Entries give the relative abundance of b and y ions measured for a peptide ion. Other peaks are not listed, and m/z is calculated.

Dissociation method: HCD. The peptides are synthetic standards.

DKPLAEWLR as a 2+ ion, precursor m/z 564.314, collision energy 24
175.12 2 y1
244.13 23 b2
442.75 49 y7^2
454.27 2 b4
474.28 3 y3
506.80 13 y8^2
525.30 2 b5
603.32 4 y4
674.36 10 y5
787.45 6 y6
884.50 100 y7

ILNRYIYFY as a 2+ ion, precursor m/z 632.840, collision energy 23
182.08 46 y1
227.18 8 b2
249.16 2 b4^2
329.15 81 y2
387.24 3 b6^2
468.77 20 b7^2
492.21 20 y3
497.32 4 b4
542.30 24 b8^2
605.30 2 y4
660.38 7 b5
773.47 54 b6
924.46 1 y6
936.53 100 b7
1038.50 17 y7
1083.60 45 b8
1151.59 4 y8

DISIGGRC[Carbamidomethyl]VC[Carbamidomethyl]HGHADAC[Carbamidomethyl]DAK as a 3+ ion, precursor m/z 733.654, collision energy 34
147.11 84 y1
167.09 13 y3^2
218.15 100 y2
229.12 42 b2
316.15 32 b3
333.18 11 y3
444.19 12 y8^2
472.70 10 y9^2
493.21 12 y4
564.24 41 y5
656.80 19 b12^2
679.27 24 y6
725.33 33 b13^2
750.31 39 y7
760.85 23 b14^2
818.36 54 b15^2
853.88 16 b16^2
885.86 33 y16^2
887.37 20 y8
933.89 18 b17^2
942.41 29 y17^2
944.39 27 y9
985.92 49 y18^2
991.41 66 b18^2
1118.51 17 b10
1255.57 14 b11
1312.59 11 b12

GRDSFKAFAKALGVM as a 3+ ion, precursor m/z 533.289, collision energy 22
150.06 49 y1
249.13 4 y2
306.15 2 y3
329.16 3 b3
346.18 8 b6^2
381.70 22 b7^2
454.26 5 y9^2
455.23 13 b8^2
490.75 2 b9^2
518.30 4 y10^2
554.80 5 b10^2
563.26 16 b5
590.32 3 b11^2
618.36 4 y6
635.35 4 y12^2
646.86 12 b12^2
675.37 15 b13^2
689.40 9 y7
691.35 13 b6
692.87 3 y13^2
724.90 100 b14^2
836.47 10 y8
907.51 9 y9

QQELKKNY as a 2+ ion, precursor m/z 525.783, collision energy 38
182.08 71 y1
257.12 29 b2
296.12 56 y2
386.17 12 b3
424.22 100 y3
435.25 62 b7^2
499.25 17 b4
552.31 69 y4
665.40 37 y5
794.44 29 y6

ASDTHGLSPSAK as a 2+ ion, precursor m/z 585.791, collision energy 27
147.11 25 y1
218.15 12 y2
274.10 6 b3
375.15 19 b4
398.72 50 y8^2
402.23 38 y4
449.24 81 y9^2
489.27 31 y5
506.76 50 y10^2
512.21 38 b5
550.27 38 y11^2
569.23 12 b6
602.35 12 y6
659.37 100 y7
682.32 25 b7
769.35 31 b8
796.43 44 y8
897.48 6 y9
953.43 12 b10
1012.51 12 y10
1024.47 25 b11

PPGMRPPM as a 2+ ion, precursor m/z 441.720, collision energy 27
195.11 3 b2
344.16 4 y3
393.19 100 y7^2
500.26 1 y4
539.28 1 b5
631.31 3 y5
688.33 19 y6
785.38 66 y7

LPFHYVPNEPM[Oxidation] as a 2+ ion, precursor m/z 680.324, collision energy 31
166.05 16 y1
263.11 100 y2
495.27 5 b4
603.24 10 y5
658.33 11 b5
757.40 27 b6
968.50 3 b8
1097.54 12 b9

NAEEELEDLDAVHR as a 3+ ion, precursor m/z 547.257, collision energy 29
156.59 1 y2^2
175.12 34 y1
186.09 58 b2
206.13 2 y3^2
241.65 9 y4^2
299.16 9 y5^2
312.18 50 y2
315.13 28 b3
355.70 12 y6^2
411.25 33 y3
413.21 17 y7^2
444.17 6 b4
477.74 26 y8^2
482.28 63 y4
534.28 53 y9^2
573.22 8 b5
597.31 100 y5
598.80 33 y10^2
663.32 44 y11^2
686.30 7 b6
710.39 38 y6
727.84 41 y12^2
763.36 25 y13^2
825.42 80 y7
930.37 2 b8
954.46 68 y8
1067.55 28 y9
1196.59 9 y10

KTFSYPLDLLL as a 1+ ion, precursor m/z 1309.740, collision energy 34
230.15 6 b2
245.19 5 y2
377.22 9 b3
464.25 8 b4
627.31 100 b5
683.43 80 y6
724.37 9 b6
837.45 29 b7
846.50 20 y7
952.48 64 b8
1065.56 42 b9
1178.65 36 b10

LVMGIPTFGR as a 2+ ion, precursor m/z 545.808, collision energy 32
175.12 2 y1
213.16 28 b2
289.16 8 y5^2
344.20 1 b3
379.21 2 y3
401.22 11 b4
480.26 2 y4
577.31 100 y5
690.39 5 y6
747.41 31 y7
878.46 68 y8
977.52 4 y9

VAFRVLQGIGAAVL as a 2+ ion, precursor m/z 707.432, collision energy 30
132.10 14 y1
171.11 27 b2
231.17 36 y2
302.21 3 y3
407.75 6 b7^2
430.27 3 y5
436.26 22 b8^2
474.28 6 b4
492.80 22 b9^2
521.31 100 b10^2
556.83 41 b11^2
573.35 4 b5
592.35 9 b12^2
600.37 2 y7
686.43 18 b6
728.43 2 y8
814.49 27 b7
871.51 29 b8
984.60 30 b9
1041.62 16 b10
1112.66 20 b11
1183.69 57 b12
1282.76 4 b13

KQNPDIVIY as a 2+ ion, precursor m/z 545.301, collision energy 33
182.08 54 y1
257.16 2 b2
292.15 5 b5^2
295.17 33 y2
348.69 3 b6^2
371.20 10 b3
398.22 2 b7^2
583.28 30 b5
696.37 77 b6
795.44 100 b7
908.52 15 b8

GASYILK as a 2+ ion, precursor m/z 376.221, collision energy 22
129.07 26 b2
147.11 10 y1
216.10 4 b3
260.20 12 y2
312.19 8 y5^2
347.71 4 y6^2
373.28 15 y3
492.25 1 b5
536.34 16 y4
623.38 100 y5